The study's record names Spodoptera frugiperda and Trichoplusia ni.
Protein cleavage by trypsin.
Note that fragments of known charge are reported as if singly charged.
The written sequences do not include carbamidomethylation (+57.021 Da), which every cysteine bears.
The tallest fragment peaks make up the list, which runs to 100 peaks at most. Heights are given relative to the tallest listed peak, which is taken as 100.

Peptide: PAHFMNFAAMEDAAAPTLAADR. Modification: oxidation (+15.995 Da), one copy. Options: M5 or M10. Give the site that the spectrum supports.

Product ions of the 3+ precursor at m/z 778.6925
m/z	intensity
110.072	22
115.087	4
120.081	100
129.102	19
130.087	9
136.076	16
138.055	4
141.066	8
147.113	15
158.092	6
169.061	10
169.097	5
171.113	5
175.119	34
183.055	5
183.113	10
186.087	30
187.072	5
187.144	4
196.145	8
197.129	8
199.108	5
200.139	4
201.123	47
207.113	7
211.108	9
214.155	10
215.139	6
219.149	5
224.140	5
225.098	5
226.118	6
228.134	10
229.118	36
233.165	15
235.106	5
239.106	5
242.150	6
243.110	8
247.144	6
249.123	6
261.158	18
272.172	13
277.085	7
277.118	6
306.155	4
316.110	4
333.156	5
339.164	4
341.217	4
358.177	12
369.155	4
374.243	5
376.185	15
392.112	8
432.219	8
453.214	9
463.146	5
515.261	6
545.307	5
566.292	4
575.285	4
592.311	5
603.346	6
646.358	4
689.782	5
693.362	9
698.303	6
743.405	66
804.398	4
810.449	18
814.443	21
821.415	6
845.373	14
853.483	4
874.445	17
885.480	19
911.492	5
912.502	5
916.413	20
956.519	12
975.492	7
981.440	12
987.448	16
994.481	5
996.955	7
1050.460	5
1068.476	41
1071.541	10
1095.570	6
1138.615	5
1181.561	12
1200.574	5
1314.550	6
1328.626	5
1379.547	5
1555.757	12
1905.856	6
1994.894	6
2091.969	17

Answer: M10 (PAHFMNFAAM(ox)EDAAAPTLAADR). Supporting ion data: b6 at 698.303, b7 at 845.373 and b8 at 916.413. Fit: M10, not M5.

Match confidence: 99%
Ion assignments: {"110.072": "immonium H", "120.081": "immonium F", "158.092": "y1-NH3", "169.097": "b2", "175.119": "y1", "306.155": "b3", "333.156": "int. NFA", "392.112": "int. M(ox)ED", "432.219": "y4", "463.146": "int. AM(ox)ED", "545.307": "y5", "646.358": "y6", "689.782": "b12^2", "698.303": "b6", "743.405": "y7", "814.443": "y8", "845.373": "b7", "885.480": "y9", "916.413": "b8", "956.519": "y10", "987.448": "b9", "1071.541": "y11", "1200.574": "y12", "1314.550": "b12-CH4SO"}